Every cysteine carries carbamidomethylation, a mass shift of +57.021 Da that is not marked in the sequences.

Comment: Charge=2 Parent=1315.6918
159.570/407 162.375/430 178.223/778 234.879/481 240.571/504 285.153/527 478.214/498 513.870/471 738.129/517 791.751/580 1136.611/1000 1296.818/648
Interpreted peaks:
1136.61 → y10
285.15 → b3
Top candidate: NAVAGLNQVNNQGLTPLHLACQLGK [0.60]; alternatively none of these [0.40]
Precursor neutral mass: 2629.369 Da

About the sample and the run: Species sampled: Homo sapiens. Recorded for this sample: material: retinal pigment epithelium, organelle-enriched fraction; clinical group: no AMD (Minnesota Grading System stage 1). The sample was digested using trypsin. Data were collected on Orbitrap Fusion Lumos.